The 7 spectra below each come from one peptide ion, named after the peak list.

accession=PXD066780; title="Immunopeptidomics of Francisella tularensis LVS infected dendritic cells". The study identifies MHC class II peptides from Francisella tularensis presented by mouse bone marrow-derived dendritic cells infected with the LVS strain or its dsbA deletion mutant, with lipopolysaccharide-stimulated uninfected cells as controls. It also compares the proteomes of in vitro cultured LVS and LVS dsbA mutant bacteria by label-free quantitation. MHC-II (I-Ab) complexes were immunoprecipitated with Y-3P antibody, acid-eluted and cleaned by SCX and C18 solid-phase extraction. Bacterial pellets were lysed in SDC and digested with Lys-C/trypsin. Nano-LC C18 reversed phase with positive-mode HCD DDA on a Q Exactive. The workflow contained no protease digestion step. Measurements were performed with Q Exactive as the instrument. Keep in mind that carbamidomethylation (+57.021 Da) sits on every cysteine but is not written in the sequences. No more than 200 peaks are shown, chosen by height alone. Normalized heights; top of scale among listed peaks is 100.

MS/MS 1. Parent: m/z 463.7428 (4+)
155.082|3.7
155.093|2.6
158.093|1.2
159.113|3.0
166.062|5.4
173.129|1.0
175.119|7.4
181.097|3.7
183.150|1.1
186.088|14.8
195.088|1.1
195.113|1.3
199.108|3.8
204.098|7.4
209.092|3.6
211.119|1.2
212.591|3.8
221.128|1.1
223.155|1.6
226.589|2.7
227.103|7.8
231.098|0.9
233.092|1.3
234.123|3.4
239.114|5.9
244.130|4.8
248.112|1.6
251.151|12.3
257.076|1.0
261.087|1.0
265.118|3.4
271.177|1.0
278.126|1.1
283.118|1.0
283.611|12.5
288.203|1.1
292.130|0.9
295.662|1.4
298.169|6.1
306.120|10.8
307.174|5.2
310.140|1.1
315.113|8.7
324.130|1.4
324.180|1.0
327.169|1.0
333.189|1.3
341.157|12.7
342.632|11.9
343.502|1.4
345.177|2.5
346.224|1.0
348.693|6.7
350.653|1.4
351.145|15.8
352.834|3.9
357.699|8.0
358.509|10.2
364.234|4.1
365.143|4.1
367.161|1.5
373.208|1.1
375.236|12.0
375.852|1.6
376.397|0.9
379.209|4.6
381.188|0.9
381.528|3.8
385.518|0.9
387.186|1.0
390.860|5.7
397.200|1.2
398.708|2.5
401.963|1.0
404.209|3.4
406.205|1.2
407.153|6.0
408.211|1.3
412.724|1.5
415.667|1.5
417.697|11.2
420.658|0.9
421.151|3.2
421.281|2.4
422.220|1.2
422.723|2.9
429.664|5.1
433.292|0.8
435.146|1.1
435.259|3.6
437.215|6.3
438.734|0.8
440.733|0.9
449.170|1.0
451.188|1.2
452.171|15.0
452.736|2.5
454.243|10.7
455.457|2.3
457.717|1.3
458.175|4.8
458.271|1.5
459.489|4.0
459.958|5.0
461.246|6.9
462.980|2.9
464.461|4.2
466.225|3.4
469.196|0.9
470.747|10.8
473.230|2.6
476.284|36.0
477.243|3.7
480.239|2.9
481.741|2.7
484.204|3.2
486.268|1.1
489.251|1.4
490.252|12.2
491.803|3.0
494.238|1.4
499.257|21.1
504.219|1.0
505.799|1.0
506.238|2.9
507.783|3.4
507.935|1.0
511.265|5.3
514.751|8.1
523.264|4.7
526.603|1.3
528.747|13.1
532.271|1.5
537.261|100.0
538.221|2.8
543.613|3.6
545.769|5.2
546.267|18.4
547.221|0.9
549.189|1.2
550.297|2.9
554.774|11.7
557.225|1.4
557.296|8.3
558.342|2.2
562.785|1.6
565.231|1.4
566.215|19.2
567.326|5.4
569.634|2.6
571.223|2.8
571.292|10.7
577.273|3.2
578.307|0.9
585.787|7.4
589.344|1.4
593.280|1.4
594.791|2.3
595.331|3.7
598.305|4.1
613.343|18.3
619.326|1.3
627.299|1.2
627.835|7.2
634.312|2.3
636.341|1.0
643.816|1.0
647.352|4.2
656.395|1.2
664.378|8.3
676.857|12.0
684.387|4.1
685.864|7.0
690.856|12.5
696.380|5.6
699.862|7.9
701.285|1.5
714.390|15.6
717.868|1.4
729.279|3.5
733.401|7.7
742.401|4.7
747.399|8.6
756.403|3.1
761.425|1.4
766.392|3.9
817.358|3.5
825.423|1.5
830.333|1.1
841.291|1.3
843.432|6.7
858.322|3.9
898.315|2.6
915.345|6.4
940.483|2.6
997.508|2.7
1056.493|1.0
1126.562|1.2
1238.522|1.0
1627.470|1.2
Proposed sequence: EKEDRRYNPPIIHQG
Probability: 0.99
Theoretical neutral mass: 1850.9387 Da
Error: +1.8 ppm
Share of listed intensity explained: 28%
Cleavages seen: 8 of 14
Matched peaks:
y2	204.098
y3	341.157
y4	454.243
y5	567.326
y6	664.378
y7	761.425
y13³⁺	532.271
b3	387.186
b8²⁺	546.267
b9²⁺	594.791
b11²⁺	699.862
b12²⁺	756.403
b13³⁺	550.297
y2-H2O	186.088
y3-NH3	324.130
y4-NH3	437.215
y6-NH3	647.352
y6-NH3²⁺	324.180
y9-NH3²⁺	511.265
b4-H2O	484.204
b6-H2O²⁺	398.708
b7-H2O²⁺	480.239
b8-H2O²⁺	537.261
b9-H2O²⁺	585.787
b10-H2O²⁺	634.312
b11-H2O²⁺	690.856
b12-H2O²⁺	747.399
p-NH3⁴⁺	459.489
internal-IIH	364.234
internal-IHQ	379.209
internal-PPII	421.281
internal-PPIIH	558.342
internal-PIIHQ	589.344

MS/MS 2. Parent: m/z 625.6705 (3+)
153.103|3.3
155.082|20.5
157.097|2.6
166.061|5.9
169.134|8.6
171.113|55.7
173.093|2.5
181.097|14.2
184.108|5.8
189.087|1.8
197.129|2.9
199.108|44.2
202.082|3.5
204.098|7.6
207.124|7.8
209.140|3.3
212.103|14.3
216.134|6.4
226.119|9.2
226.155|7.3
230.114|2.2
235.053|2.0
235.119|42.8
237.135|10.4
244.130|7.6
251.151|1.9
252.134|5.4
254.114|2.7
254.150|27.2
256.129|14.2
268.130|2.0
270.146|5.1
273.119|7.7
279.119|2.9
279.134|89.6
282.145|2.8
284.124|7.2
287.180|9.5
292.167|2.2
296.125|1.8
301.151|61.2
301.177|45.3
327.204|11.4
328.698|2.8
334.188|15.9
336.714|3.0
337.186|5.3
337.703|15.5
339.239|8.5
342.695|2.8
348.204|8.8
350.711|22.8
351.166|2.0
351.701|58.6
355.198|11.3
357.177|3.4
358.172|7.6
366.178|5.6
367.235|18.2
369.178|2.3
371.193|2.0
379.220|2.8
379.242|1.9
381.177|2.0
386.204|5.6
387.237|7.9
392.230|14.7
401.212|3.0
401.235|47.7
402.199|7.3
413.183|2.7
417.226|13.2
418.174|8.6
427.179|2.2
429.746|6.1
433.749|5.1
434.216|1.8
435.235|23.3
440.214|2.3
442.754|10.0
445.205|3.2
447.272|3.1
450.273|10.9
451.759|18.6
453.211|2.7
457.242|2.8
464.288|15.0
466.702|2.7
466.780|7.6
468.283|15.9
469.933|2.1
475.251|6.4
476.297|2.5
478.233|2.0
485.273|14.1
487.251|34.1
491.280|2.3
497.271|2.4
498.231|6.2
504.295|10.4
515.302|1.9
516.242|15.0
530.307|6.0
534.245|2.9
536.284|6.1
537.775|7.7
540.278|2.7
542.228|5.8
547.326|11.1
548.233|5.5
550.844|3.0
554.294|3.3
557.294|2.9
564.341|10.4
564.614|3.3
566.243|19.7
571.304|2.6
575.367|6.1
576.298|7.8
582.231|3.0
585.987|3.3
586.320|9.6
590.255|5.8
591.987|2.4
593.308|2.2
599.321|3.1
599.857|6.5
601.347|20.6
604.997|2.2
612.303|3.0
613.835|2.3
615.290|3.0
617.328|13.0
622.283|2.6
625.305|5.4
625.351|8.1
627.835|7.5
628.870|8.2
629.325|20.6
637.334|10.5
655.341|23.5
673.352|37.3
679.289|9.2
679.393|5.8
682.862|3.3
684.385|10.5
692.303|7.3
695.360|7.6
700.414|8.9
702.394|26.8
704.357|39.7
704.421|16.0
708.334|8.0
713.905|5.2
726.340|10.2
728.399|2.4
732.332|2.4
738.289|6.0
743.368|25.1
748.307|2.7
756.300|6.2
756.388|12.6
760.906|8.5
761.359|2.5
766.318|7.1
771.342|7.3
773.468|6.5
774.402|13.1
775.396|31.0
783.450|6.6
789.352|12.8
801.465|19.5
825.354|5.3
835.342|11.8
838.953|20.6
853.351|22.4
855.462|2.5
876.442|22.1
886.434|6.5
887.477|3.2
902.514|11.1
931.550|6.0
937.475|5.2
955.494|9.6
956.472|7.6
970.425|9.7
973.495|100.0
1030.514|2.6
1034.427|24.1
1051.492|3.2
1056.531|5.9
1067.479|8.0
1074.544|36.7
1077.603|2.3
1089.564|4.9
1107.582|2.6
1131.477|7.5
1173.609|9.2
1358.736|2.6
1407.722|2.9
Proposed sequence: TPGVLPHVTPTASKSTPNA
Probability: 0.99
Theoretical neutral mass: 1873.9898 Da
Error: -0.1 ppm
Share of listed intensity explained: 54%
Cleavages seen: 15 of 18
Matched peaks:
y2	204.098
y3	301.151
y4	402.199
y6	617.328
y7	704.357
y8	775.396
y9	876.442
y10	973.495
y10²⁺	487.251
y11	1074.544
y11²⁺	537.775
y12	1173.609
y14	1407.722
y15²⁺	760.906
y17²⁺	838.953
y18²⁺	887.477
y18³⁺	591.987
b2	199.108
b3	256.129
b4	355.198
b5	468.283
b7	702.394
b7²⁺	351.701
b8	801.465
b8²⁺	401.235
b9	902.514
b9²⁺	451.759
y3-NH3	284.124
y6-H2O	599.321
y10-H2O	955.494
y10-NH3	956.472
y11-H2O	1056.531
y14-H2O²⁺	695.360
b2-H2O	181.097
b4-H2O	337.186
b5-H2O	450.273
b6-H2O	547.326
b7-H2O	684.385
b7-H2O²⁺	342.695
b8-H2O	783.450
b8-H2O²⁺	392.230
b9-H2O²⁺	442.754
b10-H2O²⁺	491.280
b15-H2O²⁺	728.399
a2	171.113
a4	327.204
a8	773.468
internal-PG	155.082
internal-GV	157.097
internal-TA	173.093
internal-PN-CO	184.108
internal-ST	189.087
internal-PH-CO	207.124
internal-HV-CO	209.140
internal-PN	212.103
internal-SK	216.134
internal-PH	235.119
internal-HV	237.135
internal-PTA-H2O	252.134
internal-PGV	254.150
internal-PTA	270.146
internal-PHV	334.188
internal-LPH	348.204
internal-PTAS	357.177
internal-PGVL	367.235
internal-TPTA	371.193
internal-PHVT	435.235
internal-VLPH	447.272
internal-PGVLP	464.288
internal-PTASK	485.273
internal-PGVLPH	601.347

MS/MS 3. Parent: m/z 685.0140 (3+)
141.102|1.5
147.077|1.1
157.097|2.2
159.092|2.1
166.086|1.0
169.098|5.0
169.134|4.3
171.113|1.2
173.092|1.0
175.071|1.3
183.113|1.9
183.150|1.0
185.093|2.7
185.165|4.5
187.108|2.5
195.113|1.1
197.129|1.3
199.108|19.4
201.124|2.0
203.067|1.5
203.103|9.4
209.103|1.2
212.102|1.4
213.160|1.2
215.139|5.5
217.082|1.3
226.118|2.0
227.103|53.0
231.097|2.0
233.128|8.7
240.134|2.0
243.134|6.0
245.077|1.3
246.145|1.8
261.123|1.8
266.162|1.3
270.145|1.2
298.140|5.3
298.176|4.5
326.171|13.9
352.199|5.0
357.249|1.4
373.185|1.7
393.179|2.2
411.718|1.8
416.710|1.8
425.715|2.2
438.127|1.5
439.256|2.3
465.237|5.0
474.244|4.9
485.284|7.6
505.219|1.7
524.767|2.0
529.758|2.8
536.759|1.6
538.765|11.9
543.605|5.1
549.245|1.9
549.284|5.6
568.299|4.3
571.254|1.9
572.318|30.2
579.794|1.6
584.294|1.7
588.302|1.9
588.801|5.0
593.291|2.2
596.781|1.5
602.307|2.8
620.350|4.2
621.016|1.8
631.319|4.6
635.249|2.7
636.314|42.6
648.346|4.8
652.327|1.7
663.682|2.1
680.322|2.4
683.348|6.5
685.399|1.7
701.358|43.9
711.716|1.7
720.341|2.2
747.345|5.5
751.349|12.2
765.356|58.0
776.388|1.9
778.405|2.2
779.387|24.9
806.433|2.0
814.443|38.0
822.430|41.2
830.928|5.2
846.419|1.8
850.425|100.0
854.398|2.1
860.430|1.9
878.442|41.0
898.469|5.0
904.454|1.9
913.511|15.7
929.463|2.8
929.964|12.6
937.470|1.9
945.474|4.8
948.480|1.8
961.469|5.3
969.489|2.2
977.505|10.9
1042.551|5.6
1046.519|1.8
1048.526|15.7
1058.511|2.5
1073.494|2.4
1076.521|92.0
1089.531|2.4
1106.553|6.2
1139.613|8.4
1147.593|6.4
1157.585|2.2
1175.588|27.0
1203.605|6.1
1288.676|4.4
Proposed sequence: VGTARYMAPEVLESRM(ox)NL
Probability: 0.99
Theoretical neutral mass: 2052.0132 Da
Error: +3.4 ppm
Share of listed intensity explained: 83%
Cleavages seen: 14 of 17
Matched peaks:
y2	246.145
y3	393.179
y4	549.284
y5	636.314
y6	765.356
y7	878.442
y8	977.505
y9	1106.553
y10	1203.605
y10²⁺	602.307
b2	157.097
b5	485.284
b6	648.346
b7	779.387
b8	850.425
b8²⁺	425.715
b9²⁺	474.244
b10	1076.521
b10²⁺	538.765
b11	1175.588
b11²⁺	588.302
b12	1288.676
b15²⁺	830.928
b16²⁺	904.454
b17²⁺	961.469
y5-CH4SO	572.318
y6-CH4SO	701.358
y6-H2O	747.345
y7-CH4SO	814.443
y7-H2O	860.430
y8-CH4SO	913.511
y9-CH4SO	1042.551
y9-NH3	1089.531
y10-CH4SO	1139.613
b3-H2O	240.134
b6-NH3	631.319
b8-H2O²⁺	416.710
b9-H2O	929.463
b9-H2O²⁺	465.237
b10-H2O	1058.511
b10-H2O²⁺	529.758
b11-H2O	1157.585
a6	620.350
a8	822.430
a10	1048.526
a11	1147.593
p-CH4SO³⁺	663.682
internal-AP-CO	141.102
internal-AP	169.098
internal-TA	173.092
internal-VL-CO	185.165
internal-PE-CO	199.108
internal-VL	213.160
internal-LE-CO	215.139
internal-ES	217.082
internal-PE	227.103
internal-LE	243.134
internal-APE	298.140
internal-PEV	326.171
internal-ESR	373.185
internal-PEVL	439.256
internal-SRM(ox)N	505.219
internal-PEVLE	568.299

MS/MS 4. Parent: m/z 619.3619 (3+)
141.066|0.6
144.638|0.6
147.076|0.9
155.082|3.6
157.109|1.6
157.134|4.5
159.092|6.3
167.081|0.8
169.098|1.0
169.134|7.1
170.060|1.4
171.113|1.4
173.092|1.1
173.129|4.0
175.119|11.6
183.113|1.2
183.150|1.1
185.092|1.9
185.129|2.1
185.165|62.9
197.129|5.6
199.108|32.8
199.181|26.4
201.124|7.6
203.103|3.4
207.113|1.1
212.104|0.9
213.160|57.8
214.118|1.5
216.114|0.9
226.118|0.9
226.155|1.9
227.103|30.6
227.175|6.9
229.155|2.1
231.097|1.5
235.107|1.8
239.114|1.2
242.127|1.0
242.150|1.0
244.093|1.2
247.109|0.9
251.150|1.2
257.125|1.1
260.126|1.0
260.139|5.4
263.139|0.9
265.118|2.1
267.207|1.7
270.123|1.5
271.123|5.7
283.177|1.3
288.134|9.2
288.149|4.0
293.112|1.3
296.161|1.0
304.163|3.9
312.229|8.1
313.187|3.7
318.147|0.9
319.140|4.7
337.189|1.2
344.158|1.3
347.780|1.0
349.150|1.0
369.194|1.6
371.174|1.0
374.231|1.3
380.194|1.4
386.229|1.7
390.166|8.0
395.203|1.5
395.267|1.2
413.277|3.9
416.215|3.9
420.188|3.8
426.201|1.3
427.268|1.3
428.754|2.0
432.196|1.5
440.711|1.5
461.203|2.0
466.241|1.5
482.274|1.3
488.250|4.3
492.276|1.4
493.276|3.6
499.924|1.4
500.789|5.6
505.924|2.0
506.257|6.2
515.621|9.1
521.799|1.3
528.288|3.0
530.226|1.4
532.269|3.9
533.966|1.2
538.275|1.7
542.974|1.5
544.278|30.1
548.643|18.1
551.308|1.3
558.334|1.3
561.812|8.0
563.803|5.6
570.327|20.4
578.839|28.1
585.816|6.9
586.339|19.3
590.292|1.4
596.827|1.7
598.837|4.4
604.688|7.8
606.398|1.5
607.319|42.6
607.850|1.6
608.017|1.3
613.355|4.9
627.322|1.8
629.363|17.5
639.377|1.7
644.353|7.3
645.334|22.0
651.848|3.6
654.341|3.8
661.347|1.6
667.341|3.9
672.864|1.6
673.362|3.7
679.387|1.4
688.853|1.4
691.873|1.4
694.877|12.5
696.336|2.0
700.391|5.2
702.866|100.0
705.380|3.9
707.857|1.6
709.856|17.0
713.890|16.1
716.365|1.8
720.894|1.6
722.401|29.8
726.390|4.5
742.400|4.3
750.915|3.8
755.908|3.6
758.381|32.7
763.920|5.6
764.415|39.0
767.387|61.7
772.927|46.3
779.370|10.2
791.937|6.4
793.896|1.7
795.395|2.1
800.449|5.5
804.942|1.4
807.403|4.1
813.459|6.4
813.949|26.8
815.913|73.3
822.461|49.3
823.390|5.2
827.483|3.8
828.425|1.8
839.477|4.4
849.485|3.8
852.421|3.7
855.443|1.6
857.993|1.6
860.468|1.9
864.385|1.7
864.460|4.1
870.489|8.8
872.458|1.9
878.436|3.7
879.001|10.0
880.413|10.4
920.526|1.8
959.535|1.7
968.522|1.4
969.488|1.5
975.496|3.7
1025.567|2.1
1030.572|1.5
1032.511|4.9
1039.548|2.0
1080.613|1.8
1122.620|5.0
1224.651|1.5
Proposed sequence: VLVTWTPPRARIAGYR
Probability: 0.90
Theoretical neutral mass: 1855.0581 Da
Error: +3.1 ppm
Share of listed intensity explained: 37%
Cleavages seen: 10 of 15
Matched peaks:
y1	175.119
y3	395.203
y4	466.241
y10²⁺	578.839
y11²⁺	629.363
y12²⁺	722.401
y13²⁺	772.927
y13³⁺	515.621
y14²⁺	822.461
y14³⁺	548.643
y15²⁺	879.001
y15³⁺	586.339
b2	213.160
b3	312.229
b4	413.277
b11²⁺	639.377
y1-H2O	157.109
y9-NH3²⁺	521.799
y10-NH3²⁺	570.327
y12-NH3²⁺	713.890
y13-H2O²⁺	763.920
y13-NH3²⁺	764.415
y14-H2O²⁺	813.459
y14-NH3²⁺	813.949
y15-NH3²⁺	870.489
b4-H2O	395.267
a2	185.165
p-H2O³⁺	613.355
internal-IAG	242.150
internal-TPP	296.161
internal-VTWT	488.250
imm. W	159.092

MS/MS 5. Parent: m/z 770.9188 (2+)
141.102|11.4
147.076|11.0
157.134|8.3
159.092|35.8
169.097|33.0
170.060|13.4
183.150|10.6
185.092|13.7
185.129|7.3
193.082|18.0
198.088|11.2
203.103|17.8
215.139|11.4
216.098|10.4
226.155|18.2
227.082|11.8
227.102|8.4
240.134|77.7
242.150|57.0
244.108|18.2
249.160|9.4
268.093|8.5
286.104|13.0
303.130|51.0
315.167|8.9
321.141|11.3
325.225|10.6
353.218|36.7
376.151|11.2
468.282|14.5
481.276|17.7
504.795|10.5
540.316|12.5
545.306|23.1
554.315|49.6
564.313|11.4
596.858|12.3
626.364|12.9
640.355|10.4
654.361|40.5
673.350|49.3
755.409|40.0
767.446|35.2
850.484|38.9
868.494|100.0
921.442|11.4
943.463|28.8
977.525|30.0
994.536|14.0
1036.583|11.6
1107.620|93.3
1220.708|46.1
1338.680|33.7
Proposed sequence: LPKEWLTPAALQSS
Probability: 0.90
Theoretical neutral mass: 1539.8297 Da
Error: -4.3 ppm
Share of listed intensity explained: 75%
Cleavages seen: 8 of 13
Matched peaks:
y2	193.082
y3	321.141
y7	673.350
b4	468.282
b5	654.361
b6	767.446
b7	868.494
b9	1036.583
b10	1107.620
b10²⁺	554.315
b11	1220.708
y3-H2O	303.130
b7-H2O	850.484
b10-H2O²⁺	545.306
a2	183.150
a5	626.364
internal-PA-CO	141.102
internal-AL-CO	157.134
internal-PA	169.097
internal-AL	185.129
internal-QS-H2O	198.088
internal-LT	215.139
internal-QS	216.098
internal-PK	226.155
internal-PAA	240.134
internal-LQ	242.150
internal-PAAL	353.218
internal-PAALQ	481.276
internal-PKEWLT	755.409
imm. W	159.092

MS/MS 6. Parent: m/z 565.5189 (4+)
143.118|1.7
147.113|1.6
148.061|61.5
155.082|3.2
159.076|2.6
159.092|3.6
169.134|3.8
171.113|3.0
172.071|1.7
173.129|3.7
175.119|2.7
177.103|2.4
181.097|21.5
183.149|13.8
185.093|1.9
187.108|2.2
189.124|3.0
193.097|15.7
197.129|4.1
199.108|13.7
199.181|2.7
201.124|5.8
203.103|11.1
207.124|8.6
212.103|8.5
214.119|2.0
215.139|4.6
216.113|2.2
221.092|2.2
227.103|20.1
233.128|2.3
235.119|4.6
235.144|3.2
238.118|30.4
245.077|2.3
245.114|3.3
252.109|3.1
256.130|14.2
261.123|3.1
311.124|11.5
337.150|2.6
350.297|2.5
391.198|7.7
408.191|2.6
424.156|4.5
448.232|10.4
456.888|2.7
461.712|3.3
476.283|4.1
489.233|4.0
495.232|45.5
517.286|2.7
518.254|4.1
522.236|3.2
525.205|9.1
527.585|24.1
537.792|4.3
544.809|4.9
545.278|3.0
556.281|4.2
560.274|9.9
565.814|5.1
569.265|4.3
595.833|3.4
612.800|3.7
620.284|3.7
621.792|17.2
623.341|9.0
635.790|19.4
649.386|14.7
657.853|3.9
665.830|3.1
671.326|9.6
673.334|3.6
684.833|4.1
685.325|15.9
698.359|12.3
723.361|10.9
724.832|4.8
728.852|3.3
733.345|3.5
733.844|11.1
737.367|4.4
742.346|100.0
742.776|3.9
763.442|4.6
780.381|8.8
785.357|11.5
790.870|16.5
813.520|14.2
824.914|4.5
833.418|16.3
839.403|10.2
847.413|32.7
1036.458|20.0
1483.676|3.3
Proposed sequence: DGNHTLFHNPHVNPLPTGYE
Probability: 0.99
Theoretical neutral mass: 2258.0505 Da
Error: -1.8 ppm
Share of listed intensity explained: 61%
Cleavages seen: 12 of 19
Matched peaks:
y1	148.061
y2	311.124
b4	424.156
b5	525.205
b7	785.357
b8²⁺	461.712
b9	1036.458
b11²⁺	635.790
b12²⁺	685.325
b13	1483.676
b13²⁺	742.346
b13³⁺	495.232
b14²⁺	790.870
b14³⁺	527.585
b15²⁺	847.413
y13-H2O²⁺	728.852
b6-H2O	620.284
b13-H2O²⁺	733.345
internal-TG	159.076
internal-PT-CO	171.113
internal-GN	172.071
internal-PT-H2O	181.097
internal-GY-CO	193.097
internal-TL-H2O	197.129
internal-PT	199.108
internal-PH-CO	207.124
internal-NP	212.103
internal-VN	214.119
internal-TL	215.139
internal-GY	221.092
internal-PH	235.119
internal-PTG-H2O	238.118
internal-NH	252.109
internal-PTG	256.130
internal-NPHV	448.232

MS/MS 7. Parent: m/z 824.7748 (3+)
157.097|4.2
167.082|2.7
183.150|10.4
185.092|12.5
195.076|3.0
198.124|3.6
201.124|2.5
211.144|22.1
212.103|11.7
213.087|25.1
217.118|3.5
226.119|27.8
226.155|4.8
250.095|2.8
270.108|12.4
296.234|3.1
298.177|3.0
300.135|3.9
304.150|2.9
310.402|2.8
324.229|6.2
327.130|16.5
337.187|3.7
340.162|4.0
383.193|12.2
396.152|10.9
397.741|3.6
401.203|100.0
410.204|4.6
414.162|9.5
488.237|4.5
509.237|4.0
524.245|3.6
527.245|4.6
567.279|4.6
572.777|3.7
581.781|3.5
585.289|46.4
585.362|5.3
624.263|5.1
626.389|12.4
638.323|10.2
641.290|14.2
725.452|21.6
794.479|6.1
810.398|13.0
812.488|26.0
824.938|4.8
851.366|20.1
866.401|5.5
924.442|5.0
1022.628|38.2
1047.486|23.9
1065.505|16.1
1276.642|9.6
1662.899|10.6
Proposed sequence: KPTVTVVSPLPNDSINPQPSPDGL
Probability: 0.90
Theoretical neutral mass: 2471.2908 Da
Error: +4.8 ppm
Share of listed intensity explained: 76%
Cleavages seen: 11 of 23
Matched peaks:
y3	304.150
y4	401.203
y5	488.237
y6	585.289
y8	810.398
y9	924.442
b2	226.155
b6	626.389
b7	725.452
b8	812.488
b10	1022.628
b16	1662.899
y4-H2O	383.193
y6-H2O	567.279
b8-H2O	794.479
b8-H2O²⁺	397.741
internal-SP-CO	157.097
internal-SP-H2O	167.082
internal-PL-CO	183.150
internal-SP	185.092
internal-PQ-CO	198.124
internal-TV	201.124
internal-PL	211.144
internal-PN	212.103
internal-PD	213.087
internal-PQ	226.119
internal-PDG	270.108
internal-PTV	298.177
internal-PND	327.130
internal-NPQ	340.162
internal-PQPS	410.204
internal-PNDS	414.162
internal-PNDSI	527.245
internal-PNDSIN	641.290